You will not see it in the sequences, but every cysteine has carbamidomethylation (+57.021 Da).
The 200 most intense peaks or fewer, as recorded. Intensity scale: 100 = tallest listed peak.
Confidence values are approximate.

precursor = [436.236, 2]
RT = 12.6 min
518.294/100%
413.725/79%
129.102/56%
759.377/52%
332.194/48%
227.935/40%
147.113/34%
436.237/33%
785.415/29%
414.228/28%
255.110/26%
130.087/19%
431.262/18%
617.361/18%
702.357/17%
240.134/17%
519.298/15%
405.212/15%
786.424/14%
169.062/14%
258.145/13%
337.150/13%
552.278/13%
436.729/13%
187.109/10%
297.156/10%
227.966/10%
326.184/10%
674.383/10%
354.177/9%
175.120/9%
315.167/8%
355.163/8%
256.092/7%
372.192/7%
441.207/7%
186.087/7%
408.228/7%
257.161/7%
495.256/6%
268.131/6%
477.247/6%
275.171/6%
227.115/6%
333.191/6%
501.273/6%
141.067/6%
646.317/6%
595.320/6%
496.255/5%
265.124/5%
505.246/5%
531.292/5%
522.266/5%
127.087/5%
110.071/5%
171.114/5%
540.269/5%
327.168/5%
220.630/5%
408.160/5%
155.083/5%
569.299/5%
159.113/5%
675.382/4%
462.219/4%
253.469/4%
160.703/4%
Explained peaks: 147.11 (y1), 275.17 (y2), 332.19 (y3), 431.26 (y4), 518.29 (y5), 617.36 (y6), 674.38 (y7), 255.11 (b3), 354.18 (b4), 441.21 (b5), 129.10 (y1-18), 130.09 (y1-17), 257.16 (y2-18), 258.15 (y2-17), 315.17 (y3-17), 337.15 (b4-17), 522.27 (b6-18), 227.12 (a3), 326.18 (a4), 436.24 (prec(2+)), 240.13 (int T(-18.01)GV), 327.17 (int T(-18.01)GVS), 519.30 (y5 M+1), 675.38 (y7 M+1)
Possible sequences:
- NT(-18.01)GVSVGQK, 90%
Modified residues: dehydration on T2; Molecular formula: C36H62N12O13; Theoretical neutral mass: 870.4559 Da; Residues whose order the peaks leave open: N1-T2

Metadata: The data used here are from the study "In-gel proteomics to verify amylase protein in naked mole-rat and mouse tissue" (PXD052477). The study's record names Mus musculus and Heterocephalus glaber. The sample: extract: in-gel tryptic digest. Proteins were proteolysed with trypsin. Precursors were fragmented using HCD; instrument: Orbitrap Exploris 480.